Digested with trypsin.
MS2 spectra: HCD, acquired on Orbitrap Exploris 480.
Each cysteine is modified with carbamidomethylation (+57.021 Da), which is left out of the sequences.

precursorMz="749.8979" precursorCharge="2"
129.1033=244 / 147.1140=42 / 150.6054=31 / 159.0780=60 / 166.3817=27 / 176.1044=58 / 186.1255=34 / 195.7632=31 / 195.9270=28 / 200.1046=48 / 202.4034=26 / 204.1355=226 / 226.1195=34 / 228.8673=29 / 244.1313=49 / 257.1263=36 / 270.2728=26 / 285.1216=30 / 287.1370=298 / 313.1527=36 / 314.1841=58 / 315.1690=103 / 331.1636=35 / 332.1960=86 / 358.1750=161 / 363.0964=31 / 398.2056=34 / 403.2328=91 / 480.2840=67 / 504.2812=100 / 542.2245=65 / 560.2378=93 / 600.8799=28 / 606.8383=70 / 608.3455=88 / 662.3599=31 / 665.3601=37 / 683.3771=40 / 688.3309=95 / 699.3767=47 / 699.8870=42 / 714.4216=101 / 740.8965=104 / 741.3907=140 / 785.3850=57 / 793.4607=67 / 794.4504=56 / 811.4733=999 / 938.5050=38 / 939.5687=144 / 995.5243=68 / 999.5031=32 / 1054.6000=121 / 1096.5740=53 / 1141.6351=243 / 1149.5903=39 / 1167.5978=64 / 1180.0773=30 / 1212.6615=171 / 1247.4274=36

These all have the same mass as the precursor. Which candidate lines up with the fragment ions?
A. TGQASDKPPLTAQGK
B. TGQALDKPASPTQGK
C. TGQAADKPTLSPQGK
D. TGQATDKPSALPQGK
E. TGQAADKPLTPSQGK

Best fit: A
Matched b and y ions stand at 21 for A, 11 for B, 11 for C, 11 for D and 11 for E.

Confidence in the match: 99%
Peak identities: 129.10 [y1-H2O], 147.11 [y1], 159.08 [b2], 186.13 [y2-H2O], 200.10 [internal QA], 204.14 [y2], 244.13 [internal DK], 257.13 [internal GQA], 287.14 [b3], 313.15 [internal SDK-H2O], 314.18 [y3-H2O], 315.17 [y3-NH3], 331.16 [internal SDK], 332.20 [y3], 358.18 [b4], 403.23 [y4], 480.28 [internal PPLTA], 504.28 [y5], 542.22 [b6-H2O], 560.24 [b6], 606.84 [y12++], 608.35 [internal PPLTAQ], 662.36 [y13-NH3++], 688.33 [b7], 699.38 [y14++], 714.42 [y7], 740.90 [p-H2O++], 741.39 [p-NH3++], 785.39 [b8], 793.46 [y8-H2O], 794.45 [y8-NH3], 811.47 [y8], 939.57 [y9], 995.52 [b10], 1054.60 [y10], 1096.57 [b11], 1141.64 [y11], 1149.59 [b12-H2O], 1212.66 [y12]